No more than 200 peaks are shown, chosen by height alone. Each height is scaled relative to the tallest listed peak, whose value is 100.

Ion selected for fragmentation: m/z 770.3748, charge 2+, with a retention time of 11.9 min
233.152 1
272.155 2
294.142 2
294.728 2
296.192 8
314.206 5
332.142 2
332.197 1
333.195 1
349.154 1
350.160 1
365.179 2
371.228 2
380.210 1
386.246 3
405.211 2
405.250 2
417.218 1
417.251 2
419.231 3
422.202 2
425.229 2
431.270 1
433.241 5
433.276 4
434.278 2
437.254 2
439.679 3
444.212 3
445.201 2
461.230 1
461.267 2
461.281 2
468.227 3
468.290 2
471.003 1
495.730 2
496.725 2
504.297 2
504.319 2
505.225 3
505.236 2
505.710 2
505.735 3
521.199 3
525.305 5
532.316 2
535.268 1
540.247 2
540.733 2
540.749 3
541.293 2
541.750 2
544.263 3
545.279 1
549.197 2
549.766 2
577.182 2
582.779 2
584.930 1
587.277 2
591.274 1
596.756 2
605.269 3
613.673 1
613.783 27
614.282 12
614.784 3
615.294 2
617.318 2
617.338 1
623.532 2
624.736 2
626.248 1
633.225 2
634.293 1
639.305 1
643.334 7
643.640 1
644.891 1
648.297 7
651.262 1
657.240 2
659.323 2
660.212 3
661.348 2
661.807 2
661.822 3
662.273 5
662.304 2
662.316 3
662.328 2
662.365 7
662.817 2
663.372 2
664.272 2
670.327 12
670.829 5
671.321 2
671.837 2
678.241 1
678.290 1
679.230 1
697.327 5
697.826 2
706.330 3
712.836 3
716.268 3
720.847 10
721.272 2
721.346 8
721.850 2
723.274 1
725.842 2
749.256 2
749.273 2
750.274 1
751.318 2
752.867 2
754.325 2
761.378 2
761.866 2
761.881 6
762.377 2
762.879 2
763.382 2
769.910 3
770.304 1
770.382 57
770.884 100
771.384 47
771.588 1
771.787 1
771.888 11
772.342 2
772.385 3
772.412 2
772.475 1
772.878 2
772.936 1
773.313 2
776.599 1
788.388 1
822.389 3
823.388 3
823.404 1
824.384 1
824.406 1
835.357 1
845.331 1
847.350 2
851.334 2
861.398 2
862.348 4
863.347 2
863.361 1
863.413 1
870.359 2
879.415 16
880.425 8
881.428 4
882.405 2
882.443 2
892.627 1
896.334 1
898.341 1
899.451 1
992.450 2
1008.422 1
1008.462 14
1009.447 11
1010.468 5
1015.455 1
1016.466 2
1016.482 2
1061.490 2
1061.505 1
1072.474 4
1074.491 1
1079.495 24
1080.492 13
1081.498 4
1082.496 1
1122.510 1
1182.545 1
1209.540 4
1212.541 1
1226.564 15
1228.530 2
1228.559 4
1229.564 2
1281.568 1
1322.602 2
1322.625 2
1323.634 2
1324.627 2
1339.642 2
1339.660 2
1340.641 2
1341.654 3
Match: VTIFAEGC(cam)HGHLAK
Estimated probability: 0.90
Mods: carbamidomethylation on C8
Molecular formula: C68H106N20O19S
Calculated mass: 1538.7664 Da
Precursor mass error: -20.3 ppm
Matched intensity: 64%
Bond coverage: 13 of 13
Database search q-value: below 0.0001
Neutral mass: 1538.735 Da
Order not shown by the fragments: none
Annotated peaks:
* 770.88 = precursor++ M+1
* 770.38 = precursor++
* 771.38 = precursor++ M+2
* 613.78 = y11++
* 1079.50 = y10
* 879.42 = y8
* 1226.56 = y11
* 1008.46 = y9
* 1080.49 = y10 M+1
* 670.33 = y12++
* 614.28 = y11++ M+1
* 771.89 = precursor++ M+3
* 720.85 = y13++
* 721.35 = y13++ M+1
* 880.43 = y8 M+1
* 296.19 = b3-H2O
* 643.33 = b6-H2O
* 662.37 = y6
* 761.88 = precursor-NH3++
* 670.83 = y12++ M+1
* 314.21 = b3
* 525.31 = y5
* 697.33 = b13++
* 433.24 = internal-TIFA
* 433.28 = a4
* 881.43 = y8 M+2
* 1081.50 = y10 M+2
* 1209.54 = b11
* 1072.47 = b10
* 661.82 = b12++
* 822.39 = y7
* 605.27 = b11++
* 823.39 = y7 M+1
* 614.78 = y11++ M+2
* 1323.63 = b12 M+1
* 762.38 = precursor-NH3++ M+1
* 434.28 = a4 M+1
* 761.38 = precursor-H2O++
* 461.28 = b4
* 532.32 = b5
* 721.85 = y13++ M+2
* 495.73 = y9-H2O++
* 663.37 = y6 M+1
* 468.29 = y4
* 1322.63 = b12
* 1339.66 = y12
* 697.83 = b13++ M+1
* 1061.49 = y10-H2O
* 762.88 = precursor-NH3++ M+2
* 332.14 = internal-HGH
* 540.25 = y10++
* 1324.63 = b12 M+2
* 661.35 = b6
* 763.38 = precursor-NH3++ M+3
* 1015.46 = b9
* 332.20 = internal-IFA
* 1082.50 = y10 M+3
* 824.38 = y7 M+2

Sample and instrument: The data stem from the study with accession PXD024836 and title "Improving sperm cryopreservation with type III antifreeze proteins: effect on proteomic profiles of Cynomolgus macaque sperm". Protease for the digest: trypsin. The peptides were measured on timsTOF Pro.